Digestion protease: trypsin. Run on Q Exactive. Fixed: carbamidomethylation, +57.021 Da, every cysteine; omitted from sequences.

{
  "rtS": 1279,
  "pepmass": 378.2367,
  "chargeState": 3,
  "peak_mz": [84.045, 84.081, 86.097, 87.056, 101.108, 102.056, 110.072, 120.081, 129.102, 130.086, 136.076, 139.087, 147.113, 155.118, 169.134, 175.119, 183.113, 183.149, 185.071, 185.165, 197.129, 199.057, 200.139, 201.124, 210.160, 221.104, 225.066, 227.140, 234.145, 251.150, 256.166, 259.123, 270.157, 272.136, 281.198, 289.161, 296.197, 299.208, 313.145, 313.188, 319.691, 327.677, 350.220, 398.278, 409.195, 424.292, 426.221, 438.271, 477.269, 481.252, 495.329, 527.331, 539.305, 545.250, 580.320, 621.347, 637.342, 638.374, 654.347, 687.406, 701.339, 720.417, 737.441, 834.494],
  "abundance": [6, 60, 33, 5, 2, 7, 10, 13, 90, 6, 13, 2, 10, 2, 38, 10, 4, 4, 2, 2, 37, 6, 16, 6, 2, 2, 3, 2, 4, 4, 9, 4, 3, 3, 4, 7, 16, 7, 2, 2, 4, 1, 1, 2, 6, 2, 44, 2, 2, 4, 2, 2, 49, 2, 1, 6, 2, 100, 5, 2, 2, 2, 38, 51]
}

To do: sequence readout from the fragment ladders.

The precursor sits at m/z 378.2367 with charge 3+, so the neutral mass is 1131.688 Da.

The y series is read from the C-terminus and starts from water plus a proton (19.018):
y1 175.119: +156.101 = R
y2 289.161: +114.042 = N
y3 426.221: +137.060 = H
y4 539.305: +113.084 = L/I
y5 638.374: +99.069 = V
y6 737.441: +99.067 = V
y7 834.494: +97.053 = P
Beyond the last y ion, up to the whole peptide (MH+): 298.20 = a gap (residues unknown)

b ions: N-terminus first, starting mass one proton (1.007):
b2 200.139: +199.132 = possibly A + K (order not shown)
b3 299.208: +99.069 = V
b5 495.329: +196.121 = possibly P + V (order not shown)

Together the steps give {199.132}VPVVLHNR, with each open stretch written as its mass. Mass does not tell L from I, so L stands for either.

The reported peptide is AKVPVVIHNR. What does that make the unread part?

199.132 Da is AK, whose residues add up to 199.132.
Peptide mass: 1131.688 Da (calculated).

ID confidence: almost certain, 99%
Explained peaks: 84.08 is K-NH3 immonium; 86.10 is L/I immonium; 87.06 is N immonium; 101.11 is K immonium; 110.07 is H immonium; 169.13 is int(VP-CO); 175.12 is y1; 183.11 is b2-NH3; 197.13 is int(VP); 200.14 is b2; 251.15 is int(IH); 270.16 is y4 2+; 272.14 is y2-NH3; 281.20 is b3-H2O; 289.16 is y2; 296.20 is int(VPV); 299.21 is b3; 319.69 is y5 2+; 350.22 is int(VIH); 409.20 is y3-NH3; 424.29 is int(KVPV); 426.22 is y3; 495.33 is b5; 539.31 is y4; 621.35 is y5-NH3; 638.37 is y5; 720.42 is y6-NH3; 737.44 is y6; 834.49 is y7